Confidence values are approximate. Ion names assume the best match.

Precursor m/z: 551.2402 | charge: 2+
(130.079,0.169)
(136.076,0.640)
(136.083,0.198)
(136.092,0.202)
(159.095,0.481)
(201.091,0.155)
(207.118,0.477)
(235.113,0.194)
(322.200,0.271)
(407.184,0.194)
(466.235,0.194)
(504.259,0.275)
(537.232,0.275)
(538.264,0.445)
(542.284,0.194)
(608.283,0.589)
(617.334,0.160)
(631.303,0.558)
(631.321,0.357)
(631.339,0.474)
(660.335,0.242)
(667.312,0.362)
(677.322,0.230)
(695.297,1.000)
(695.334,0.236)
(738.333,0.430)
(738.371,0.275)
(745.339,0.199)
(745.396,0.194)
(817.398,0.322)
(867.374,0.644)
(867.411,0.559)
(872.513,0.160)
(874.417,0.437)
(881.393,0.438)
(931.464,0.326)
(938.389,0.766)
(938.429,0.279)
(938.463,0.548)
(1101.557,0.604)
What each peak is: immonium Y 136.076; immonium W 159.095; b3 407.184; y4 537.232; y5 608.283; y6-CH4SO 631.303; y6 695.297; y7-CH4SO 817.398; y8-CH4SO 874.417; y7 881.393; y8 938.389
Top candidate: YGWSANM[Oxidation]EK, high, 99%
Mods: oxidation on M7
Precursor error: +5.6 ppm
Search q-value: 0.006

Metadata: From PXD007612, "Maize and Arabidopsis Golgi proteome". Organisms in this study: Arabidopsis thaliana and Zea mays. enzyme=trypsin. Mass spectrometer used: TripleTOF 5600.